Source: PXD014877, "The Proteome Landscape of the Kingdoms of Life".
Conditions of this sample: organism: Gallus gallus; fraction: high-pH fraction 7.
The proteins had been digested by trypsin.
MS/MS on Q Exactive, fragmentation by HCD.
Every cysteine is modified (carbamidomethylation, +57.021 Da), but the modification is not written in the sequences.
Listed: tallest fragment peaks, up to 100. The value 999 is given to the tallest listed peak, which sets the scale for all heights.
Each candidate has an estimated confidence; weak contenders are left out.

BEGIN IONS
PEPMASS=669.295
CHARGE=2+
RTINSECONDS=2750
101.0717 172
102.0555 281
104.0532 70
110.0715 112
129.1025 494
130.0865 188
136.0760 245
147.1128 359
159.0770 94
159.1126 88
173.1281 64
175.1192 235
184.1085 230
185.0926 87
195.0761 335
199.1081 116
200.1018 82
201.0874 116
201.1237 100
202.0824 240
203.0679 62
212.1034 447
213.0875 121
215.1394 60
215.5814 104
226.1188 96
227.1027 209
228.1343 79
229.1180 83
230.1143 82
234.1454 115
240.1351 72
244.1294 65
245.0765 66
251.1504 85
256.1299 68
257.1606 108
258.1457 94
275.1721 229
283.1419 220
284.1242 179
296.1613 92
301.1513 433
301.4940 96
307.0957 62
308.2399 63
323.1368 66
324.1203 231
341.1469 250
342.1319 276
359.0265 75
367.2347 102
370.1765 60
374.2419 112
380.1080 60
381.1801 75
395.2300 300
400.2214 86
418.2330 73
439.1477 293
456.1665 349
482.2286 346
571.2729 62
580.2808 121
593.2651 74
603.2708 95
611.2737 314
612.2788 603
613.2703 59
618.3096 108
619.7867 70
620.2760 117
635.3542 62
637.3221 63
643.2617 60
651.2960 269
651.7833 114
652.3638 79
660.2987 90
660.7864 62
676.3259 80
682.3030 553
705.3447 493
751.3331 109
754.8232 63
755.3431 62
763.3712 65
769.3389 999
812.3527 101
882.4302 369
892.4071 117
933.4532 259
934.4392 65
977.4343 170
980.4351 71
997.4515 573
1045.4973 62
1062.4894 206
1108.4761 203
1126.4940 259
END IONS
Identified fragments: 147.1128 y1 +K | 234.1454 y2 +S | 381.1801 y3 +M(+15.99) | 482.2286 y4 +T | 611.2737 y5 +E | 682.3030 y6 +A | 769.3389 y7 +S | 882.4302 y8 +L | 997.4515 y9 +D | 1126.4940 y10 +E | 612.2788 y11++ +P | 212.1034 b2 +NP | 341.1469 b3 +E | 129.1025 y1-H2O | 130.0865 y1-NH3 | 418.2330 y4-CH4SO | 593.2651 y5-H2O | 618.3096 y6-CH4SO | 705.3447 y7-CH4SO | 751.3331 y7-H2O | 933.4532 y9-CH4SO | 980.4351 y9-NH3 | 1062.4894 y10-CH4SO | 1108.4761 y10-H2O | 580.2808 y11-CH4SO++ | 603.2708 y11-H2O++ | 195.0761 b2-NH3 | 323.1368 b3-H2O | 324.1203 b3-NH3 | 439.1477 b4-NH3 | 184.1085 a2 | 660.2987 precursor-H2O++ | 660.7864 precursor-NH3++ | 159.0770 SA internal | 173.1281 LS-CO internal | 199.1081 PE-CO internal | 201.0874 AE internal | 201.1237 LS internal | 227.1027 PE internal | 229.1180 DL internal | 245.0765 ED internal | 342.1319 PED internal | 102.0555 imm(E) | 104.0532 imm(M)
Best match: NPEDLSAETM(+15.99)SK (prob. 0.99)
Modified residues: oxidation on M10
Chemical formula: C53H88N14O24S
Monoisotopic mass: 1336.5817 Da
Matched intensity: 61%
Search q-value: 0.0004
Neutral mass: 1336.575 Da
Order not shown by the fragments: none